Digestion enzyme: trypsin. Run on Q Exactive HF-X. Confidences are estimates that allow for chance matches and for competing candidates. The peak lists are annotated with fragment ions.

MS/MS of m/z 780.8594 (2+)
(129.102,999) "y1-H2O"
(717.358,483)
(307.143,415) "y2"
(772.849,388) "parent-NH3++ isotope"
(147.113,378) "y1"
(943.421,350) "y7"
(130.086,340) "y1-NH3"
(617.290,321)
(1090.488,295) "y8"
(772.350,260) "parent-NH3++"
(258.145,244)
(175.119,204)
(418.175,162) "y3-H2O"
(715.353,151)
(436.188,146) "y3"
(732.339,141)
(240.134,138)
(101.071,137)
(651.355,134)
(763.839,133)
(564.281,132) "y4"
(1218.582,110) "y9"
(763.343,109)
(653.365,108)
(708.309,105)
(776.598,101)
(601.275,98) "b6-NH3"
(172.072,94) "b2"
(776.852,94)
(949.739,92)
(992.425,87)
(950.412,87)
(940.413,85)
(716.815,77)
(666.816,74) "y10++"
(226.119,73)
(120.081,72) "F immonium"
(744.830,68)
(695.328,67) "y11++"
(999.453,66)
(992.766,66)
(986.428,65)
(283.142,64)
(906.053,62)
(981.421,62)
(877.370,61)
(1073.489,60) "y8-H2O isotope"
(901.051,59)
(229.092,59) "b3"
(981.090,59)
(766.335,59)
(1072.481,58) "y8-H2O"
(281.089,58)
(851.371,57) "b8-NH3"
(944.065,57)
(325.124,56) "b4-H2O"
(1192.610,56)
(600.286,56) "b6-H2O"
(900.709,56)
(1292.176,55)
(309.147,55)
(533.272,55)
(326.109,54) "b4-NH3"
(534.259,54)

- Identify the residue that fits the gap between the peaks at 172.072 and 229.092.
  The step is 57.020; glycine (G) has residue mass 57.021 and matches it.

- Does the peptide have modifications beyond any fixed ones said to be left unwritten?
  Modified: yes (carbamidomethylation on C12).

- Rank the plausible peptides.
  GNGNKFYSEKEC[+57.0215]K, 0.99

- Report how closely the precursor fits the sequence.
  The calculated m/z equals 780.8592; accordingly, the error equals +0.3 ppm.

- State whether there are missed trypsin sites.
  Cleavage was missed after K5 and K10, for a total of 2.

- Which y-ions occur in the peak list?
  y1, y2, y3, y4, y7, y8, y9, y10 and y11.